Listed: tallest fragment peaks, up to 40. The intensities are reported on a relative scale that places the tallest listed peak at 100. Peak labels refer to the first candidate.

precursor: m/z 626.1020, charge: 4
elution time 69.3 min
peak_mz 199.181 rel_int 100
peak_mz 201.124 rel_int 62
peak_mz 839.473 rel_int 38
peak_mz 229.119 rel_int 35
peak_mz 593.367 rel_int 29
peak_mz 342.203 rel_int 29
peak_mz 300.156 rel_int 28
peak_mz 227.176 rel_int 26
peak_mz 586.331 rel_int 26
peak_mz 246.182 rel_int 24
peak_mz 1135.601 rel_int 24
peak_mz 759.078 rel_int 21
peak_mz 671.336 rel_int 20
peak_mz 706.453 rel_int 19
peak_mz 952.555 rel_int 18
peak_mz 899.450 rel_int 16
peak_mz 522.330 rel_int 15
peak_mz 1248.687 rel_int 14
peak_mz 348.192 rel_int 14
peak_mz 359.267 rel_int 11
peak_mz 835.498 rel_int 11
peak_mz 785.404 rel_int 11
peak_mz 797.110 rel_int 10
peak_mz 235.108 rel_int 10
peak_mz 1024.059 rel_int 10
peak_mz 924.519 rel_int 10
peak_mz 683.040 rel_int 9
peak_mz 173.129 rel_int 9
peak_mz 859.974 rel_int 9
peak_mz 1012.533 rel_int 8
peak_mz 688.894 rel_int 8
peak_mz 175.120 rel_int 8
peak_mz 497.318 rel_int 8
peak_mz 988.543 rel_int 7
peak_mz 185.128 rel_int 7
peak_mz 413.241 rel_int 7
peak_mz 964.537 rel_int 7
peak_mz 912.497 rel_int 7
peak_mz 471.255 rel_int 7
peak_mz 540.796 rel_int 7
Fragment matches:
- 199.181: a2
- 201.124: LD-CO internal
- 229.119: LD internal
- 593.367: y5
- 342.203: b3
- 300.156: DIA internal
- 227.176: b2
- 246.182: y2
- 1135.601: y10
- 759.078: y20+++
- 706.453: y6
- 522.330: y4
- 1248.687: y11
- 348.192: IAY internal
- 359.267: y3
- 835.498: y7
- 235.108: AY internal
- 1024.059: y18++
- 683.040: y18+++
- 859.974: y15++
- 688.894: y12++
- 988.543: y17++
- 185.128: IA internal
- 413.241: LDIA internal
- 964.537: y8
- 912.497: b8
- 471.255: KENV internal
Peptide: LLDIAEKENVKIGNEEIAYLVK
Match confidence: 0.99
Modifications: none | Calculated mass: 2500.3789 Da | Share of listed intensity explained: 75% | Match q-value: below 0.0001 | Protein: Replication factor C subunit 4 (Rfc4, Q99J62) | Protein's organism: Mus musculus

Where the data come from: Derived from Mus musculus. The study asks how the Xist-binding protein SPEN mediates gene silencing during X-chromosome loss of activity in mouse embryos and embryonic stem cells. Proteomics after GFP-trap pull-down from nuclear extracts was used to identify protein partners of SPEN's SPOC domain. Conditions of this sample: material: nuclear extract; extract: GFP-trap immunoprecipitate. Digested with trypsin. Mass spectrometer Q Exactive HF-X, fragmentation HCD.